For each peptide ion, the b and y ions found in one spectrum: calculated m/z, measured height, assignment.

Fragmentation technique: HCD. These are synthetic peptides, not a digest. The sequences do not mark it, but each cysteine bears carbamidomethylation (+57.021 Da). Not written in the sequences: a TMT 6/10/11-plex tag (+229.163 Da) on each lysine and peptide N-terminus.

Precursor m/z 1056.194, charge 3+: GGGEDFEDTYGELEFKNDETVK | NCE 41
287.192 160 b1
344.213 110 b2
376.276 669 y1
401.235 120 b3
475.344 170 y2
530.277 210 b4
576.392 180 y3
645.304 999 b5
705.434 230 y4
719.919 70 y8^2+
784.440 20 y9^2+
792.373 190 b6
820.461 80 y5
840.982 40 y10^2+
921.415 150 b7
934.504 120 y6
1036.442 390 b8
1137.490 80 b9
1231.574 40 b18^2+
1291.762 30 y7
1357.575 40 b11
1486.617 50 b12

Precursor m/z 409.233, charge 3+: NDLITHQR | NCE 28
175.119 90 y1
220.622 170 y3^2+
271.146 260 y4^2+
303.178 150 y2
327.688 60 y5^2+
344.213 50 b1
384.230 50 y6^2+
440.236 410 y3
459.240 999 b2
462.261 20 b6^2+
526.290 10 b7^2+
541.284 999 y4
572.324 929 b3
654.368 150 y5
685.408 180 b4
786.456 40 b5

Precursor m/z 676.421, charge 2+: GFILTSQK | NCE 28
287.192 240 b1
376.276 430 y1
434.260 649 b2
504.334 190 y2
547.344 819 b3
591.366 519 y3
660.428 739 b4
692.414 999 y4
761.476 380 b5
805.498 709 y5
848.508 180 b6
918.582 350 y6
976.567 160 b7
1065.651 110 y7

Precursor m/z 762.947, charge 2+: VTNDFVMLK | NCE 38
329.239 599 b1
376.276 999 y1
430.286 230 b2
489.360 380 y2
544.329 120 b3
620.400 480 y3
659.356 889 b4
719.469 230 y4
806.425 410 b5
866.537 330 y5
905.493 460 b6
981.564 110 y6
1036.533 300 b7
1095.607 80 y7
1149.618 110 b8
1196.655 190 y8

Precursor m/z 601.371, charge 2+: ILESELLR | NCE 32
175.119 869 y1
288.203 30 y2
343.254 480 b1
401.287 410 y3
456.338 180 b2
530.330 30 y4
585.381 370 b3
617.362 360 y5
672.413 130 b4
746.404 180 y6
801.456 999 b5
859.488 649 y7
914.540 789 b6
1027.624 400 b7

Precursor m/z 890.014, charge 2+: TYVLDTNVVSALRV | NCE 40
274.187 90 y2
331.218 849 b1
387.271 80 y3
494.281 999 b2
545.341 120 y5
593.350 769 b3
644.409 110 y6
706.434 410 b4
743.477 80 y7
821.461 719 b5
857.520 80 y8
922.508 200 b6
958.568 939 y9
1036.551 579 b7
1073.595 240 y10
1135.620 160 b8
1186.679 370 y11
1285.747 130 y12
1448.811 170 y13

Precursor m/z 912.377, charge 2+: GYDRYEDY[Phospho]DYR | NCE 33
175.119 120 y1
338.182 999 y2
450.255 10 b2
564.762 20 b7^2+
565.282 150 b3
630.240 20 y8^2+
696.239 180 y4
721.383 40 b4
743.790 60 b9^2+
811.266 40 y5
825.322 30 b10^2+
1013.489 50 b6
1103.372 40 y7
1128.516 190 b7
1259.473 50 y8
1486.573 280 b9
1649.636 30 b10

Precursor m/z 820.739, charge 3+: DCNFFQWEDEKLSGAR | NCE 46
175.119 500 y1
246.156 50 y2
303.178 110 y3
345.197 549 b1
390.210 170 y4
430.779 40 y6^2+
495.301 90 y7^2+
503.294 120 y5
505.228 400 b2
552.814 20 y8^2+
619.271 999 b3
766.339 430 b4
860.552 40 y6
913.408 150 b5
989.594 80 y7
1041.466 90 b6
1104.621 40 y8
1233.664 20 y9
1419.743 20 y10
1471.615 10 b9

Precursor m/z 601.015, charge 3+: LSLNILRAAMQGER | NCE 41
175.119 370 y1
343.254 240 b1
361.183 40 y3
430.286 270 b2
459.732 10 y8^2+
489.242 40 y4
516.274 10 y9^2+
520.345 190 b7^2+
543.370 260 b3
555.863 30 b8^2+
572.816 10 y10^2+
591.382 130 b9^2+
620.282 70 y5
629.838 10 y11^2+
656.902 90 b10^2+
657.413 999 b4
686.380 20 y12^2+
691.319 110 y6
720.932 60 b11^2+
729.896 100 y13^2+
749.442 70 b12^2+
762.356 210 y7
770.497 440 b5
813.964 70 b13^2+
883.581 120 b6

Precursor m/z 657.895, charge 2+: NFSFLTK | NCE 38
344.213 999 b1
376.276 649 y1
477.323 679 y2
491.282 460 b2
578.314 519 b3
590.407 380 y3
725.382 420 b4
737.476 230 y4
824.508 270 y5
838.466 270 b5
939.514 120 b6
971.576 160 y6